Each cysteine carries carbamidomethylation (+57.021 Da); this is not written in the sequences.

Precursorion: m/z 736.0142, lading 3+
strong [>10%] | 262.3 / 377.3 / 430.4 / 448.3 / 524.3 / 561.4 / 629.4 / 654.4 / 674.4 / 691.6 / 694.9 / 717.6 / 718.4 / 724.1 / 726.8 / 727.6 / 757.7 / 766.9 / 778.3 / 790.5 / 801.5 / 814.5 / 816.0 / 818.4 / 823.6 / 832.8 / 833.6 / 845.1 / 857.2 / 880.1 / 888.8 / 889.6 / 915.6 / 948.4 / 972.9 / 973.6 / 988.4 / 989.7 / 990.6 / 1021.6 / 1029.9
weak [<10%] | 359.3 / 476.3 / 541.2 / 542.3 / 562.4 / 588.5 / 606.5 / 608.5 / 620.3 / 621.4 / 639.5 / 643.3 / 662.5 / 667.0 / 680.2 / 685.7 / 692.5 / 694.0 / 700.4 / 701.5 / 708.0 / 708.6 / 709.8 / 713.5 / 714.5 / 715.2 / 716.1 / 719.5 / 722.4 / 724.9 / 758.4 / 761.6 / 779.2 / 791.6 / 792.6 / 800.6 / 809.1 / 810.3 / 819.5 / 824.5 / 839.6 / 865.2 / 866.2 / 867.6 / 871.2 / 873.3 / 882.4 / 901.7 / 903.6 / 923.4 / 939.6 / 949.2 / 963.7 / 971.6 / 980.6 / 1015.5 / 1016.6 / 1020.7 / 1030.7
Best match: VFEVDDHIACAMSGLIADSR [very high, 99%]
Calculated monoisotopic mass: 2205.0194 Da | Precursor mass error: +0.6 ppm | Explained intensity: 35% | Bond coverage: 11 of 19 | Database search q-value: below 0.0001 | Neutral mass: 2205.021 Da | Order not shown by the fragments: V1-F2, E3-D5, D6-C10, S13-G14
Fragment assignments:
262.3,y2
377.3,y3
448.3,y4
561.4,y5
562.4,y5+i
629.4,b11^2
674.4,y6
694.9,b12^2
766.9,b14^2
809.1,y15^2
818.4,y8
819.5,y8+i
823.6,b15^2
880.1,b16^2
915.6,b17^2
972.9,b18^2
980.6,y18^2
1016.6,b19^2
1020.7,y10

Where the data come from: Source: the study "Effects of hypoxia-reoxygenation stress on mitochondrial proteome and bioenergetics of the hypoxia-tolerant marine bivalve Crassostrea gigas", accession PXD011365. Organism: Magallana gigas. Proteins were subjected to digestion with trypsin. Fragments were measured at unit resolution, so match them within 0.5 m/z.